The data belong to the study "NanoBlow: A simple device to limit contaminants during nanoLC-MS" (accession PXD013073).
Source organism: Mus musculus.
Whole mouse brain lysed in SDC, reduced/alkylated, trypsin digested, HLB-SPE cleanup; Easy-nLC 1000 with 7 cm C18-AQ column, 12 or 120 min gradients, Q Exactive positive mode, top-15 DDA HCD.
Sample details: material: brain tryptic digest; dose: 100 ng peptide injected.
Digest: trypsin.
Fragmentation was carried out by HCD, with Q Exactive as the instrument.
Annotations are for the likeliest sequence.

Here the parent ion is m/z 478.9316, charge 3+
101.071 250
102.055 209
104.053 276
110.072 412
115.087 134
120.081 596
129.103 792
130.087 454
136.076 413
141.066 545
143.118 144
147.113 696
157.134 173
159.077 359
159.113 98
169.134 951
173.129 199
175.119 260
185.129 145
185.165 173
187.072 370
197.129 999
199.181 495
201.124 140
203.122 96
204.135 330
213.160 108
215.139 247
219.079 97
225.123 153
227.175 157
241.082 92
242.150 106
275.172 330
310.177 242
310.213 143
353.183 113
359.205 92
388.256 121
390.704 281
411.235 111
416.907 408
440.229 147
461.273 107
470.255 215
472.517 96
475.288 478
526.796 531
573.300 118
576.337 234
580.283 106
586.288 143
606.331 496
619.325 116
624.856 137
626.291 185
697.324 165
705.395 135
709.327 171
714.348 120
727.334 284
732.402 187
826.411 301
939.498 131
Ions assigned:
  147.113 y1
  461.273 y4
  826.411 y7
  939.498 y8
  470.255 y8 2+
  526.796 y9 2+
  576.337 y10 2+
  624.856 y11 2+
  416.907 y11 3+
  187.072 b2
  129.103 y1-H2O
  130.087 y1-NH3
  705.395 b7-H2O
  159.077 a2
  310.213 int PVL
  110.072 immonium H
Interpretation: ADPVLLNNHSNLK - high
Chemical formula: C62H103N19O20; Monoisotopic mass: 1433.7627 Da; Share of listed intensity explained: 32%; Cleavages seen: 7 of 12; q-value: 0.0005; Protein match: Cell cycle exit and neuronal differentiation protein 1 (Cend1, Q9JKC6); Protein's organism: Mus musculus; Neutral mass: 1433.773 Da; Stretches of unproven order: A1-D2, N7-H9, S10-L12